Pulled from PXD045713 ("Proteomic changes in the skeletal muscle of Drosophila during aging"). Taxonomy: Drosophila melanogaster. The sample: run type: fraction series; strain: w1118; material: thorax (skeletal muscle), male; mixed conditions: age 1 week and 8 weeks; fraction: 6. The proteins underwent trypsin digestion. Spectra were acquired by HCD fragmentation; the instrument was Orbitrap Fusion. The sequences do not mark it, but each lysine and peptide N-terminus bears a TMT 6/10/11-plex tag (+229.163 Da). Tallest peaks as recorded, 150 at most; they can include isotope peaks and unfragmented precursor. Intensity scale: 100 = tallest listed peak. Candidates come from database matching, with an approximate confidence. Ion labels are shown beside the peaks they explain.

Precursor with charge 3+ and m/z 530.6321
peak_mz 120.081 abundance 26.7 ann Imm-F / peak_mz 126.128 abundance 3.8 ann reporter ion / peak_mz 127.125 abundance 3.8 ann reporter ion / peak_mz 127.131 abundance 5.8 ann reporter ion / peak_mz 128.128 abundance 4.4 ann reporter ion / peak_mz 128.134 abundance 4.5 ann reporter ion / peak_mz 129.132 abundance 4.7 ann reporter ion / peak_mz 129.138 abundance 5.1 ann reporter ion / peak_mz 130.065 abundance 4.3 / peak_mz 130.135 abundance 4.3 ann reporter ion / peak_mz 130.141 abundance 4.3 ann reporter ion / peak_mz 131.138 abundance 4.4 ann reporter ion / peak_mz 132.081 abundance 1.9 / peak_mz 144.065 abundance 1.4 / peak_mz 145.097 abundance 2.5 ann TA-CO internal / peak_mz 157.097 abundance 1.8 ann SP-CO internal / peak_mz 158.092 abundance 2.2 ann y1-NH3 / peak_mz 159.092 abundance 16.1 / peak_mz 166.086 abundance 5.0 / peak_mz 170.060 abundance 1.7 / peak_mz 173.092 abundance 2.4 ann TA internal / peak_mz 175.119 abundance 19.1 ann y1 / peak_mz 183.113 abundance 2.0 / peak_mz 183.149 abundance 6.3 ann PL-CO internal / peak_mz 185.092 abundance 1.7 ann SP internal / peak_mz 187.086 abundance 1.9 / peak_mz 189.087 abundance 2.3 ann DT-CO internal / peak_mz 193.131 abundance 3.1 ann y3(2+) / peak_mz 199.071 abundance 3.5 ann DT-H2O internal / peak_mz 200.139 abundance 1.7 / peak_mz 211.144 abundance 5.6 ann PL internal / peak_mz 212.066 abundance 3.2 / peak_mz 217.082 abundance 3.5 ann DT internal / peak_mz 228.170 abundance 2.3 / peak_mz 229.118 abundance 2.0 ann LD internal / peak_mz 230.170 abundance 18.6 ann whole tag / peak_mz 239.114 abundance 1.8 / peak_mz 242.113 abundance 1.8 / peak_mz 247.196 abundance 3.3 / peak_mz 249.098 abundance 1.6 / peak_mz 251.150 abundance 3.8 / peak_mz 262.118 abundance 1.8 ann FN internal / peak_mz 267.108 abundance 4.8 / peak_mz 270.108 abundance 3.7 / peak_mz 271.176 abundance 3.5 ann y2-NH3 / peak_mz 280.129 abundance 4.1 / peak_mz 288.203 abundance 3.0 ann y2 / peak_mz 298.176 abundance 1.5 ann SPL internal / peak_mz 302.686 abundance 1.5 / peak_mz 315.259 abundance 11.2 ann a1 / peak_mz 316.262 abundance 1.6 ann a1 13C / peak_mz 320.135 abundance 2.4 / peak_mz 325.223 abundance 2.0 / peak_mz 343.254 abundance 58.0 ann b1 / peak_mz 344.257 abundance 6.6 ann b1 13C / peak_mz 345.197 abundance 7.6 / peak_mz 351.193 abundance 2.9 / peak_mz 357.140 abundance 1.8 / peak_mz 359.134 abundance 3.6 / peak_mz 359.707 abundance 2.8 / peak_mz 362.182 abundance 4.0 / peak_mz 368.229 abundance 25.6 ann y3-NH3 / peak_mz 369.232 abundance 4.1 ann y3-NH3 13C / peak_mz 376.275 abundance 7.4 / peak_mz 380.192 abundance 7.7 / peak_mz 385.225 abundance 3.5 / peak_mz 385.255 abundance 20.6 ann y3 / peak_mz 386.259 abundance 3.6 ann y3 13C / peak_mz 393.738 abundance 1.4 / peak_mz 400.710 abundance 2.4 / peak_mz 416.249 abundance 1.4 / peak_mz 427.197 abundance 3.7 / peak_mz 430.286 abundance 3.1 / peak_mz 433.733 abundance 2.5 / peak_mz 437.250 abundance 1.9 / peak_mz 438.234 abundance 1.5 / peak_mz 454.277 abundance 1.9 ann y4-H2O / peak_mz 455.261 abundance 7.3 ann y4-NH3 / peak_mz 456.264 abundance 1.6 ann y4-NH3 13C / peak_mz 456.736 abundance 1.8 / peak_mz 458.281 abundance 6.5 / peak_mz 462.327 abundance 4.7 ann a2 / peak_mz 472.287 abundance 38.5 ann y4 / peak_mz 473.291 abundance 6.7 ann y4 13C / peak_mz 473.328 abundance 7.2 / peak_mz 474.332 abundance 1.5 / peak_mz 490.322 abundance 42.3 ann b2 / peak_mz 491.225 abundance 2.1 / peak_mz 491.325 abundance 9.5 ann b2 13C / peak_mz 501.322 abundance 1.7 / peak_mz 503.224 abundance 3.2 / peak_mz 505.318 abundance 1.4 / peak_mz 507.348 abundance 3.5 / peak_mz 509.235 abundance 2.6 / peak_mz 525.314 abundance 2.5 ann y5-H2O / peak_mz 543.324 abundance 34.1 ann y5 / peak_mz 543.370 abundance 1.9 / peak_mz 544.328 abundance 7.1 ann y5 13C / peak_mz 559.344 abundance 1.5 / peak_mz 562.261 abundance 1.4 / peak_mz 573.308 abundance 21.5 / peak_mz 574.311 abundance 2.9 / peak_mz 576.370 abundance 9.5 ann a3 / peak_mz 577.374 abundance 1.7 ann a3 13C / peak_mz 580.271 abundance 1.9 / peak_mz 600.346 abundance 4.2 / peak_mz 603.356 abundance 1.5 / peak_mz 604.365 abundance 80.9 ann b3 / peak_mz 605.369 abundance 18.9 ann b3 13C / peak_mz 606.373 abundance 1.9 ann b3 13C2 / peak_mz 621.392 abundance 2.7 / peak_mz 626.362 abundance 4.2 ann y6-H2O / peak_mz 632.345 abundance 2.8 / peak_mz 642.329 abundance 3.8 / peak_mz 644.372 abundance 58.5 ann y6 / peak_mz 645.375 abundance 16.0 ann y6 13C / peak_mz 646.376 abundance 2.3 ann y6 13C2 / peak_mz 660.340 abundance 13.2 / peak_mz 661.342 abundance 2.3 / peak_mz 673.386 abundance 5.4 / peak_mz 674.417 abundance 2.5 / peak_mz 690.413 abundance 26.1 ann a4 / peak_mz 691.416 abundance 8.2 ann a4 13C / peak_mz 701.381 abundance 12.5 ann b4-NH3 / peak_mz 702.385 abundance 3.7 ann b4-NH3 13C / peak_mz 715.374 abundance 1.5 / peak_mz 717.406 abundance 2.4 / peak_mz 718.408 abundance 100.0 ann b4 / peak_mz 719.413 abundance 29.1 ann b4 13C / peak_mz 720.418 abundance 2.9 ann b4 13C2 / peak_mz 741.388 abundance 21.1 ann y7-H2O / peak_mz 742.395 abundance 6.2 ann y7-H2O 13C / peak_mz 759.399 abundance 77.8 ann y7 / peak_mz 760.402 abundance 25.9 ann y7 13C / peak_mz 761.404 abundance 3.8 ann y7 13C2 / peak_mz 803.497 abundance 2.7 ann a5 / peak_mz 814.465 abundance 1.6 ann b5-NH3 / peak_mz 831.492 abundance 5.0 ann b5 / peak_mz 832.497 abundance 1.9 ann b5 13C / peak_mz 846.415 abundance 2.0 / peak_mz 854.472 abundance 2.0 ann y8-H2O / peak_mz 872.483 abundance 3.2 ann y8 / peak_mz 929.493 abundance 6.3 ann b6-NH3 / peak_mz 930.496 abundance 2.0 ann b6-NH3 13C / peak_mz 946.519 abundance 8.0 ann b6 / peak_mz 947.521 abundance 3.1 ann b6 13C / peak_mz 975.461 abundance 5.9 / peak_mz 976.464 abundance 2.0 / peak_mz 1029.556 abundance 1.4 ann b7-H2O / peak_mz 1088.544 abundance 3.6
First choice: LFNNLDTASPLR
Estimated probability: 0.99
Modifications: only the fixed ones | Formula: C68[13C]4H117N18[15N]O21 | Calculated monoisotopic mass: 1588.8776 Da | Bond coverage: 11 of 11 | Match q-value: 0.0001 | Organism: Drosophila melanogaster | Observed mass: 1588.874 Da